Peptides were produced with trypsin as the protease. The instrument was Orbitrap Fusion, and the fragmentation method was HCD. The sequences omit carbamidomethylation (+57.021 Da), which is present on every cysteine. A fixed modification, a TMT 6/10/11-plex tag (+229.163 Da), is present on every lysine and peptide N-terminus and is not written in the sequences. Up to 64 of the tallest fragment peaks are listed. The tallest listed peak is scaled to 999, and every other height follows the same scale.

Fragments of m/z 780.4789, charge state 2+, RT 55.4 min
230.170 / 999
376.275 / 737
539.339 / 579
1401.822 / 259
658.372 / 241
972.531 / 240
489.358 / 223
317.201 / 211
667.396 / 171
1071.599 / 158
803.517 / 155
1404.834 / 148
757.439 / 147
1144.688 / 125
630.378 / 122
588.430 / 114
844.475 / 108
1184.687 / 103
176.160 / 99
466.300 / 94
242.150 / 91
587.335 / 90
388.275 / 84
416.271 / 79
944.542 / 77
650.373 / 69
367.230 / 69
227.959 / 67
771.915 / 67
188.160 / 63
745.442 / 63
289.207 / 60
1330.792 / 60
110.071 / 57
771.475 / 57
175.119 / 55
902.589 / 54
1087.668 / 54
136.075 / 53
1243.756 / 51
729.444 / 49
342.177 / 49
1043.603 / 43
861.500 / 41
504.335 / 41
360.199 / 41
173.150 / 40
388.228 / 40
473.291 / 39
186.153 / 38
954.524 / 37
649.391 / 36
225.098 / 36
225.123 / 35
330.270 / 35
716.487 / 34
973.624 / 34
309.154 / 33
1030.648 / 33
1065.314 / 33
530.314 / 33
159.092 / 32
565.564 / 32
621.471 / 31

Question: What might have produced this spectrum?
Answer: SVGGGAVSQVIK, probability 0.99

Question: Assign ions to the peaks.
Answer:
376.28 y1 +K
489.36 y2 +I
588.43 y3 +V
716.49 y4 +Q
803.52 y5 +S
902.59 y6 +V
973.62 y7 +A
1030.65 y8 +G
1087.67 y9 +G
1144.69 y10 +G
1243.76 y11 +V
317.20 b1 +S
416.27 b2 +V
473.29 b3 +G
530.31 b4 +G
587.34 b5 +G
658.37 b6 +A
757.44 b7 +V
844.48 b8 +S
972.53 b9 +Q
1071.60 b10 +V
1184.69 b11 +I
954.52 b9-H2O
289.21 a1
388.28 a2
630.38 a6
729.44 a7
944.54 a9
1043.60 a10
771.48 prec-H2O²⁺
230.17 whole tag

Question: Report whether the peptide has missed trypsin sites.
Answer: No, none.

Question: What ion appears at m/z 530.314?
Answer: m/z 530.314 corresponds to b4, i.e. the first 4 residues (SVGG), charge 1+.

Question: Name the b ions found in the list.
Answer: b1, b2, b3, b4, b5, b6, b7, b8, b9, b10 and b11.